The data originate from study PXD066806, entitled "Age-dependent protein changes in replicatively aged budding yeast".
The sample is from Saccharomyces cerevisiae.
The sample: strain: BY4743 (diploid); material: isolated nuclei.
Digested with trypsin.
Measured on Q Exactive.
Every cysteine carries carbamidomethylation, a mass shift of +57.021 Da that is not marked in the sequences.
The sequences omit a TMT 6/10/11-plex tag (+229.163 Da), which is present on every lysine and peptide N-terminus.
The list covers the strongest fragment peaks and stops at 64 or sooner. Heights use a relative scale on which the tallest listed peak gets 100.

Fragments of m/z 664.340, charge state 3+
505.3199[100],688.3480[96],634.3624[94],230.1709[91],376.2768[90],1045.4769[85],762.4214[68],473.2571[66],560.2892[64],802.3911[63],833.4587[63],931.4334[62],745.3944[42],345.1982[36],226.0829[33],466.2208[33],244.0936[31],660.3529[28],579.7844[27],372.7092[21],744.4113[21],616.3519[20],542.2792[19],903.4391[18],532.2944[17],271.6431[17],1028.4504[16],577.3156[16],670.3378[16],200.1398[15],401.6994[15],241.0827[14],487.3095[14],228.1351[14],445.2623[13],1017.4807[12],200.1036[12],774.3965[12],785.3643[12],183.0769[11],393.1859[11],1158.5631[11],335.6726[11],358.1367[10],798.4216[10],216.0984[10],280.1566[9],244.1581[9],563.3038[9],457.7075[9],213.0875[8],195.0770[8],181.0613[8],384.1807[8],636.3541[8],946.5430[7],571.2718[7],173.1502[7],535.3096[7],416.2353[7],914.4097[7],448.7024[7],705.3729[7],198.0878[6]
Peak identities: 376.2768 (y1+), 505.3199 (y2+), 634.3624 (y3+), 762.4214 (y4+), 833.4587 (y5+), 946.5430 (y6+), 345.1982 (b1+), 473.2571 (b2+), 560.2892 (b3+), 688.3480 (b4+), 802.3911 (b5+), 931.4334 (b6+), 1045.4769 (b7+), 1158.5631 (b8+), 487.3095 (y2-H2O+), 244.1581 (y2-H2O++), 616.3519 (y3-H2O+), 744.4113 (y4-H2O+), 745.3944 (y4-NH3+), 372.7092 (y4-H2O++), 542.2792 (b3-H2O+), 670.3378 (b4-H2O+), 785.3643 (b5-NH3+), 914.4097 (b6-NH3+), 1028.4504 (b7-NH3+), 445.2623 (a2+), 532.2944 (a3+), 660.3529 (a4+), 774.3965 (a5+), 903.4391 (a6+), 1017.4807 (a7+), 198.0878 (internal-QS-H2O), 200.1036 (internal-AQ), 200.1398 (internal-NL-CO), 216.0984 (internal-QS), 226.0829 (internal-NE-H2O), 228.1351 (internal-NL), 244.0936 (internal-NE), 358.1367 (internal-NEN), 230.1709 (intact tag)
Best candidate: DQSQNENLAQEEK
Estimated confidence: secure
Formula: C76[13C]8H137N21[15N]2O32; Calculated monoisotopic mass: 1990.0009 Da; Share of listed intensity explained: 84%; Backbone bonds with an ion: 12 of 12; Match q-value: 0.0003; From protein: ER-derived vesicles protein ERV46 (ERV46, P39727); Species: Saccharomyces cerevisiae; Observed mass: 1989.998 Da